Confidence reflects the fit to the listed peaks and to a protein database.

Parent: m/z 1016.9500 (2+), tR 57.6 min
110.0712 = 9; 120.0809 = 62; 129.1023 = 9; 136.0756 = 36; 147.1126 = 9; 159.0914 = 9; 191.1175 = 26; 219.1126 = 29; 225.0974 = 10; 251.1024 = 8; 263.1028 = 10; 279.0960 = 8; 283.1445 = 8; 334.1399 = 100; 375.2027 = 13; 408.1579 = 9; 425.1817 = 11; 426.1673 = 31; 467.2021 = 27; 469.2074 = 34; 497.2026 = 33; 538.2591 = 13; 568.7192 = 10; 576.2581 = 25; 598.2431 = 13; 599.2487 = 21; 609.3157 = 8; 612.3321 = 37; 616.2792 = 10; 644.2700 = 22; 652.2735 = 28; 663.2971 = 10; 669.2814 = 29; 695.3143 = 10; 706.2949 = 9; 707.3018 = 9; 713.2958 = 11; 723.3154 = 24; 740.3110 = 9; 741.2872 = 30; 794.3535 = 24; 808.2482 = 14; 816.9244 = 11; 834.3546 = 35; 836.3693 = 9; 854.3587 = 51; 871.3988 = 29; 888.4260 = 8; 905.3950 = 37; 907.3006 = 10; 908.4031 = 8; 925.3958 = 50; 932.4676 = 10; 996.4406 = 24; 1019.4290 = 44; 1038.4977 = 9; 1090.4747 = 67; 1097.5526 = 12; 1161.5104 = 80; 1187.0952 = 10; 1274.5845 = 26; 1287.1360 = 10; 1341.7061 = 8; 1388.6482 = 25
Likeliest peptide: AFDYFNLAANAGNSHAMAF picked at isotope +1
Estimated confidence: 90%
Chemical formula: C92H126N24O27S; Intensity explained: 62%; Cleavages seen: 12 of 18; Protein match: Protein sel-1 homolog 1 (SEL1L, Q9UBV2); Protein's organism: Homo sapiens; Precursor neutral mass: 2031.885 Da (M+1 peak)
Fragment ions:
| m/z | ion |
|---|---|
| 110.07 | immonium H |
| 120.08 | immonium F |
| 136.08 | immonium Y |
| 191.12 | a2 |
| 219.11 | b2 |
| 225.10 | int(SH) |
| 251.10 | int(DY-CO) |
| 263.10 | int(FD) |
| 279.10 | int(DY) |
| 334.14 | b3 |
| 375.20 | int(FNL) |
| 425.18 | int(YFN) |
| 426.17 | int(FDY) |
| 469.21 | a4 |
| 497.20 | b4 |
| 576.26 | y5 |
| 616.28 | a5 |
| 644.27 | b5 |
| 663.30 | y6 |
| 740.31 | b6-H2O |
| 741.29 | b6-NH3 |
| 834.35 | y8 |
| 871.40 | b7 |
| 905.40 | y9 |
| 996.44 | b9-NH3 |
| 1019.43 | y10 |
| 1090.47 | y11 |
| 1161.51 | y12 |
| 1274.58 | y13 |
| 1388.65 | y14 |

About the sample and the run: The sample under study is from Homo sapiens. Fragmentation method: HCD.